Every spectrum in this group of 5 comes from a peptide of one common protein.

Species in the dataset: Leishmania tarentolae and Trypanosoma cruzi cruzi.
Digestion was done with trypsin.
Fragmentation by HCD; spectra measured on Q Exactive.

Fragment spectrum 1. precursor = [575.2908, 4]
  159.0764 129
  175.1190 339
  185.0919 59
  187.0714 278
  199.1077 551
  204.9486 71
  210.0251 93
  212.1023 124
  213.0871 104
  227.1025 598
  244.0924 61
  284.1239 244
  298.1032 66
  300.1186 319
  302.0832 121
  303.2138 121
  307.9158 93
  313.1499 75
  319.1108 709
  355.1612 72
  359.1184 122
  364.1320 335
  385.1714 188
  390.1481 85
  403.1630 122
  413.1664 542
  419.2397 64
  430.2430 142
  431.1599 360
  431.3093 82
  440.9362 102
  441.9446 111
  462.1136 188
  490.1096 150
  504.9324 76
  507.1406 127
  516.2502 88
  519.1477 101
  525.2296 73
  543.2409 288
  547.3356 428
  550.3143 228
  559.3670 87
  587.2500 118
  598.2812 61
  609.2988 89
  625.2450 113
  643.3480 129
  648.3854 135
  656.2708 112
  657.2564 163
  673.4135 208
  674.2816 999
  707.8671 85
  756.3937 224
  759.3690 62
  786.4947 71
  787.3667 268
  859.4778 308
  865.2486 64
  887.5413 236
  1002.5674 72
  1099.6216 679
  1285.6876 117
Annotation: 175.1190 (y(1) +R), 303.2138 (y(2) +K), 431.3093 (y(3) +K), 559.3670 (y(4) +Q), 673.4135 (y(5) +N), 786.4947 (y(6) +L), 887.5413 (y(7) +T), 1002.5674 (y(8) +D), 1099.6216 (y(9) +P), 550.3143 (y(9)^2+), 1285.6876 (y(11) +GE), 643.3480 (y(11)^2+), 707.8671 (y(12)^2+ +E), 756.3937 (y(13)^2+ +P), 543.2409 (b(5)), 674.2816 (b(6) +M), 787.3667 (b(7) +I), 227.1025 (b(2)-17), 525.2296 (b(5)-18), 656.2708 (b(6)-18), 657.2564 (b(6)-17), 759.3690 (a(7)), 159.0764 (int(EG-28)), 185.0919 (int(PS)), 187.0714 (int(EG)), 213.0871 (int(PD)), 284.1239 (int(PEG)), 300.1186 (int(PSD)), 413.1664 (int(PEGE)), 431.1599 (int(PSDM)), 625.2450 (int(PEGEPD))
Call: DKPSDMIPEGEPDTLNQKKR
Conf.: firm, 99%

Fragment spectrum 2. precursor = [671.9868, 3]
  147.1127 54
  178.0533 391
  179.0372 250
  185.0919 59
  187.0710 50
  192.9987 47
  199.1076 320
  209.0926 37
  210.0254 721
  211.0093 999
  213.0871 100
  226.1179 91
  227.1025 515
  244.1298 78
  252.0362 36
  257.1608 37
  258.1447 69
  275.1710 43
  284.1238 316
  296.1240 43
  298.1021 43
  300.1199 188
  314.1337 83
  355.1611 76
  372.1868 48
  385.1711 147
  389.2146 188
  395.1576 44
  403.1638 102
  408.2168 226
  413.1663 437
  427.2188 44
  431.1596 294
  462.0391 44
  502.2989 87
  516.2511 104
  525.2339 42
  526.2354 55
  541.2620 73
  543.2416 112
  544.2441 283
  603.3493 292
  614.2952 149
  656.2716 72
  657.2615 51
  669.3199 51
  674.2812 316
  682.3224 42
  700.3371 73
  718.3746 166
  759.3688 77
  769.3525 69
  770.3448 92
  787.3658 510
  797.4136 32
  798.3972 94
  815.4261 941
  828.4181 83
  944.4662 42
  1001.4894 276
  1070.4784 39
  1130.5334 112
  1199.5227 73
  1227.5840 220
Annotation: 147.1127 (y(1) +K), 275.1710 (y(2) +Q), 389.2146 (y(3) +N), 502.2989 (y(4) +L), 603.3493 (y(5) +T), 718.3746 (y(6) +D), 815.4261 (y(7) +P), 408.2168 (y(7)^2+), 944.4662 (y(8) +E), 1001.4894 (y(9) +G), 1130.5334 (y(10) +E), 1227.5840 (y(11) +P), 614.2952 (y(11)^2+), 244.1298 (b(2) +DK), 543.2416 (b(5) +PSD), 674.2812 (b(6) +M), 787.3658 (b(7) +I), 1070.4784 (b(10) +PEG), 1199.5227 (b(11) +E), 257.1608 (y(2)-18), 258.1447 (y(2)-17), 372.1868 (y(3)-17), 797.4136 (y(7)-18), 798.3972 (y(7)-17), 226.1179 (b(2)-18), 227.1025 (b(2)-17), 525.2339 (b(5)-18), 656.2716 (b(6)-18), 657.2615 (b(6)-17), 769.3525 (b(7)-18), 770.3448 (b(7)-17), 759.3688 (a(7)), 185.0919 (int(PS)), 187.0710 (int(EG)), 213.0871 (int(PD)), 284.1238 (int(PEG)), 296.1240 (int(PDT-18)), 300.1199 (int(PSD)), 314.1337 (int(PDT)), 413.1663 (int(PEGE)), 427.2188 (int(PDTL)), 431.1596 (int(PSDM)), 541.2620 (int(PDTLN)), 544.2441 (int(PSDMI)), 669.3199 (int(PDTLNQ))
Call: DKPSDMIPEGEPDTLNQK
Conf.: firm, 99%

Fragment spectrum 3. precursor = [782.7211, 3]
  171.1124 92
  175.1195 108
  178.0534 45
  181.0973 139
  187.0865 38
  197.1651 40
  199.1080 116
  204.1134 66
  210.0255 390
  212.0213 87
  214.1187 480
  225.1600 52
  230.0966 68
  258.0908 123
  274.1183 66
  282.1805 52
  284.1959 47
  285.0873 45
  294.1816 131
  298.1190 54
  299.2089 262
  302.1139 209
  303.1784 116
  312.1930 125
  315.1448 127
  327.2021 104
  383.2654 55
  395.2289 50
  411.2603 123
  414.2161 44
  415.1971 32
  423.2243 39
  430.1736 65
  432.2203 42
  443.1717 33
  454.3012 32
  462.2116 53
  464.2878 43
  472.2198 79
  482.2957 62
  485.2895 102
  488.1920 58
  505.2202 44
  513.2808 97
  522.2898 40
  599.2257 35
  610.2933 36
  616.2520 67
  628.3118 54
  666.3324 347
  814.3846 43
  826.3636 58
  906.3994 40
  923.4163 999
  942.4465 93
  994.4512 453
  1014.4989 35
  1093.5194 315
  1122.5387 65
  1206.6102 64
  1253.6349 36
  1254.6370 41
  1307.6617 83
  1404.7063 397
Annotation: 175.1195 (y(1) +R), 303.1784 (y(2) +Q), 432.2203 (y(3) +E), 666.3324 (y(5) +PH), 826.3636 (y(6) +C(+57.02)), 923.4163 (y(7) +P), 462.2116 (y(7)^2+), 994.4512 (y(8) +A), 1093.5194 (y(9) +V), 1206.6102 (y(10) +I), 1307.6617 (y(11) +T), 1404.7063 (y(12) +P), 214.1187 (b(3) +GVG), 327.2021 (b(4) +L), 513.2808 (b(5) +W), 628.3118 (b(6) +D), 814.3846 (b(7) +W), 942.4465 (b(8) +Q), 1253.6349 (b(11) +PTI), 414.2161 (y(3)-18), 415.1971 (y(3)-17), 906.3994 (y(7)-17), 610.2933 (b(6)-18), 1122.5387 (b(10)-18), 299.2089 (a(4)), 485.2895 (a(5)), 171.1124 (int(GL)), 181.0973 (int(PT-18)), 199.1080 (int(PT)), 230.0966 (int(PC(+57.02)-28)), 258.0908 (int(PC(+57.02))), 274.1183 (int(WD-28)), 284.1959 (int(IVA)), 294.1816 (int(PTI-18)), 302.1139 (int(WD)), 312.1930 (int(PTI)), 315.1448 (int(WQ)), 411.2603 (int(PTIV)), 430.1736 (int(DWQ)), 472.2198 (int(GLWD)), 482.2957 (int(PTIVA)), 488.1920 (int(WDW)), 616.2520 (int(WDWQ)), 1254.6370 (b(11) M+1)
Call: GVGLWDWQPTIVAPC(+57.02)PHEQR
Conf.: firm, 99%

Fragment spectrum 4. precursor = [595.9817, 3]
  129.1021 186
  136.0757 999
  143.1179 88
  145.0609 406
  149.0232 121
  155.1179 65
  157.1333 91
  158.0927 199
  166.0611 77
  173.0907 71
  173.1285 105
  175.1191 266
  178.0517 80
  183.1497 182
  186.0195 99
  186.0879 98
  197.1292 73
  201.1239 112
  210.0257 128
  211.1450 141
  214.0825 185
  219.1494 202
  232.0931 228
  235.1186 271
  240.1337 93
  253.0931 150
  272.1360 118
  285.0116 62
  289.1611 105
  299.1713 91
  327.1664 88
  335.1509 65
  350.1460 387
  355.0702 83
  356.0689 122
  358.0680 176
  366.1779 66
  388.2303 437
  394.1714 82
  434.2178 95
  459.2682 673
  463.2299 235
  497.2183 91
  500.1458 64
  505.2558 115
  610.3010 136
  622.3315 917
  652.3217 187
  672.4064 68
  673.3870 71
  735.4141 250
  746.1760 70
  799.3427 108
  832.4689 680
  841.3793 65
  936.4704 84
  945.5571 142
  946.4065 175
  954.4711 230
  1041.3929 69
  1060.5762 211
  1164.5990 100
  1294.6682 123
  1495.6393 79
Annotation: 175.1191 (y(1) +R), 289.1611 (y(2) +N), 388.2303 (y(3) +V), 459.2682 (y(4) +A), 622.3315 (y(5) +Y), 735.4141 (y(6) +L), 832.4689 (y(7) +P), 945.5571 (y(8) +L), 1060.5762 (y(9) +D), 145.0609 (b(2) +SG), 232.0931 (b(3) +S), 841.3793 (b(8)), 954.4711 (b(9) +L), 1164.5990 (b(11) +PL), 158.0927 (y(1)-17), 272.1360 (y(2)-17), 214.0825 (b(3)-18), 327.1664 (b(4)-18), 173.1285 (int(SL-28)), 183.1497 (int(LP-28)), 201.1239 (int(SL)), 211.1450 (int(LP)), 235.1186 (int(PH)), 253.0931 (int(HD)), 350.1460 (int(PHD)), 366.1779 (int(HDL)), 463.2299 (int(PHDL)), 497.2183 (int(FPHD)), 136.0757 (Y immonium)
Call: SGSLFPHDLPLYAVNR
Conf.: firm, 99%

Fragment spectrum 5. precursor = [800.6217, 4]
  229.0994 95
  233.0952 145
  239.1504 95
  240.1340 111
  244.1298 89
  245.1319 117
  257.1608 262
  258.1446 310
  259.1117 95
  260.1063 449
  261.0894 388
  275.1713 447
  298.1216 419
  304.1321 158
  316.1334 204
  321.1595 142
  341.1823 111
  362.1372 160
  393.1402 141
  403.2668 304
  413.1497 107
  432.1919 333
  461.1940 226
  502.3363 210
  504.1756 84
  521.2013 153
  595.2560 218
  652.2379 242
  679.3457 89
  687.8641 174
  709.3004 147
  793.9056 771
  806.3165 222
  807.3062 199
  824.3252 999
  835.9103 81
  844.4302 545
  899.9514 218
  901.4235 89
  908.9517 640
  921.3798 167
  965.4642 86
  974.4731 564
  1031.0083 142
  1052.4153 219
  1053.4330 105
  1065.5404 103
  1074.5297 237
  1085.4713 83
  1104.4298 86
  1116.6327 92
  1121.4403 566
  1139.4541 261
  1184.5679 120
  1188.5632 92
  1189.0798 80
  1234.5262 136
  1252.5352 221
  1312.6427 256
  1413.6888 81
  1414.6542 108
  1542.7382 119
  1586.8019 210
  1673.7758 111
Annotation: 275.1713 (y(2) +QK), 403.2668 (y(3) +K), 502.3363 (y(4) +V), 1116.6327 (y(9)), 687.8641 (y(11)^2+ +EE), 1586.8019 (y(13) +PD), 793.9056 (y(13)^2+), 844.4302 (y(14)^2+ +T), 908.9517 (y(15)^2+ +E), 974.4731 (y(16)^2+ +M), 1031.0083 (y(17)^2+ +L), 1074.5297 (y(18)^2+ +S), 304.1321 (b(3) +TAM), 432.1919 (b(4) +Q), 595.2560 (b(5) +Y), 709.3004 (b(6) +N), 824.3252 (b(7) +D), 921.3798 (b(8) +P), 1052.4153 (b(9) +M), 1139.4541 (b(10) +S), 1252.5352 (b(11) +L), 257.1608 (y(2)-18), 258.1446 (y(2)-17), 679.3457 (y(11)-17^2+), 835.9103 (y(14)-17^2+), 899.9514 (y(15)-18^2+), 965.4642 (y(16)-18^2+), 806.3165 (b(7)-18), 807.3062 (b(7)-17), 1121.4403 (b(10)-18), 1234.5262 (b(11)-18), 229.0994 (int(PM)), 233.0952 (int(ME-28)), 245.1319 (int(LM)), 260.1063 (int(MQ)), 261.0894 (int(ME)), 298.1216 (int(PMS-18)), 316.1334 (int(PMS)), 362.1372 (int(MET)), 393.1402 (int(YND)), 521.2013 (int(QYND))
Call: TAMQYNDPMSLMETPDEELSREEVKQK
Conf.: firm, 99%

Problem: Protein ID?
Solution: Mitochondrial small ribosomal subunit Rsm22 (LtaPh_2403200, A0A640KIN5, Leishmania tarentolae).

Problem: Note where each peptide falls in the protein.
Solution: DKPSDMIPEGEPDTLNQK (182-199), DKPSDMIPEGEPDTLNQKKR (182-201), GVGLWDWQPTIVAPCPHEQR (583-602), SGSLFPHDLPLYAVNR (884-899), TAMQYNDPMSLMETPDEELSREEVKQK (920-946).

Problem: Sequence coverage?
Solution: Residue count: 83 covered of 1040 total (8%).